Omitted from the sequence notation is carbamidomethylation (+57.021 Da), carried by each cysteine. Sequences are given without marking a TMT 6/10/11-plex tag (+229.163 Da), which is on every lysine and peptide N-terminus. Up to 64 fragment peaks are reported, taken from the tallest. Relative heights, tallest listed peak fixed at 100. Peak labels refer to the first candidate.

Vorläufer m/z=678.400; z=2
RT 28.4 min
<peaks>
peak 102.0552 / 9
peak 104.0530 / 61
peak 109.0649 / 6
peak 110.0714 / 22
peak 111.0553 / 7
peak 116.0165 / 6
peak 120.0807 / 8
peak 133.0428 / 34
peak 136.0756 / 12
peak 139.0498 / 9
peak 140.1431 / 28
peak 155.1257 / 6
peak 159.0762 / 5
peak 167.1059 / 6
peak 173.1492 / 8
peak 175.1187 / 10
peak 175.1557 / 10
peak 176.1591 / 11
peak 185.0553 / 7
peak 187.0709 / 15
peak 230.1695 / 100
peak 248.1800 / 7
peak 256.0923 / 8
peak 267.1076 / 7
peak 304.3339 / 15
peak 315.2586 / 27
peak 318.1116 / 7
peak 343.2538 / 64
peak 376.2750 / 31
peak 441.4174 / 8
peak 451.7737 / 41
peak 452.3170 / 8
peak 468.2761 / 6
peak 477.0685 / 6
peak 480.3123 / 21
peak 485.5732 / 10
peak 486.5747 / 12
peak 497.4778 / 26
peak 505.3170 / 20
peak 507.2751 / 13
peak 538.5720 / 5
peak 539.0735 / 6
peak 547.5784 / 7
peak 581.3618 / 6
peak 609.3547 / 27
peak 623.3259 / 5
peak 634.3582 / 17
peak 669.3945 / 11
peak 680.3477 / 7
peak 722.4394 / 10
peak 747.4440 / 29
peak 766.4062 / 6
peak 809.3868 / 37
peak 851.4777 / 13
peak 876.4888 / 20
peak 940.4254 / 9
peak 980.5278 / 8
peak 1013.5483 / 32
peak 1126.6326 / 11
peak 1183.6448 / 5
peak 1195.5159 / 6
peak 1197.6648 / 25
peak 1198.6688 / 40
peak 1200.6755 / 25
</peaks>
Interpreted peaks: y1 376.2750; y2 505.3170; y3 634.3582; y4 747.4440; y5 876.4888; y6 1013.5483; y6++ 507.2751; b1 343.2538; b2 480.3123; b3 609.3547; b4 722.4394; b5 851.4777; b6 980.5278; a1 315.2586; a2 452.3170; a3 581.3618; precursor-H2O++ 669.3945; immonium E 102.0552; immonium H 110.0714; whole tag 230.1695
Ranking:
* LHELQ(deam)EK: 0.99
Chemical formula: C55[13C]8H104N12[15N]2O18; Share of listed intensity explained: 45%; Bonds covered: 6 of 6; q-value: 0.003; Protein: Apolipoprotein A-I (APOA1, P02647); Protein positions: 158-164; Organism: Homo sapiens; Measured neutral mass: 1354.785 Da; Order not shown by the fragments: none

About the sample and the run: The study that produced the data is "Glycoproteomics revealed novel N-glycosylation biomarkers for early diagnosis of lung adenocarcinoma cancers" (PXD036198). Sample: Homo sapiens. The sample: material: blood plasma; extract: HILIC-enriched N-glycopeptides, deglycosylated with PNGase F; mixed groups: stage I lung adenocarcinoma and healthy controls. The digest was prepared with trypsin. The peptide ions were fragmented by HCD; the mass spectrometer was Q Exactive HF.